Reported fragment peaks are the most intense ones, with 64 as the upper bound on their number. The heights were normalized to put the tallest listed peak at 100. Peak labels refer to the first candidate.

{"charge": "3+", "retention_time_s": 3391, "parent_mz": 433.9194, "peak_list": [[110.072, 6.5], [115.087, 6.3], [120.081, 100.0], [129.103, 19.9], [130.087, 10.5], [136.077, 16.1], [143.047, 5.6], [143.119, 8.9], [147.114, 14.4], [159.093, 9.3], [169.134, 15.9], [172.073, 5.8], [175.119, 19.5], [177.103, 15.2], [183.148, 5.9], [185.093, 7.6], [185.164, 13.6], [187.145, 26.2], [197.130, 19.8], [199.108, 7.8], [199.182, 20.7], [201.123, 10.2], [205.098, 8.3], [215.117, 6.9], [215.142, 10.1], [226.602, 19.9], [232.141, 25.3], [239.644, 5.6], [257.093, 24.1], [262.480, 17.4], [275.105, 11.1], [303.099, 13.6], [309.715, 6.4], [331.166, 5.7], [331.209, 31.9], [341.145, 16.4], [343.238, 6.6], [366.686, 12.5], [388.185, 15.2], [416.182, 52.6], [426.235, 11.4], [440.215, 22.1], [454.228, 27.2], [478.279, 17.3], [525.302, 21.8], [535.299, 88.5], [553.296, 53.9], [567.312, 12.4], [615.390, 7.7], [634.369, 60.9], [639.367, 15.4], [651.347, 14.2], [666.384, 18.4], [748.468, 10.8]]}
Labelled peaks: 175.12 is y1 +R, 232.14 is y2 +G, 331.21 is y3 +V, 478.28 is y4 +F, 239.64 is y4(2+), 535.30 is y5 +G, 634.37 is y6 +V, 197.13 is b2 +VP, 440.22 is b4 +EN, 553.30 is b5 +I, 666.38 is b6 +I, 215.12 is y2-17, 169.13 is a2, 525.30 is a5, 177.10 is internal GF-28, 205.10 is internal GF, 341.15 is internal PEN, 454.23 is internal PENI, 567.31 is internal PENII, 120.08 is immonium F
Candidates:
- VPENIIVGFVGR: 0.99
Chemical formula: C60H98N16O16
Calculated mass: 1298.7347 Da
Precursor mass error: +1.3 ppm
Intensity explained: 57%
Observed mass: 1298.736 Da

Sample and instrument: The sample comes from Arabidopsis thaliana. The sample: strain: Col-0; genotype: wild type; treatment: 15N metabolic labelling. Digestion enzyme: trypsin. MS/MS on Orbitrap Exploris 240, fragmentation by HCD.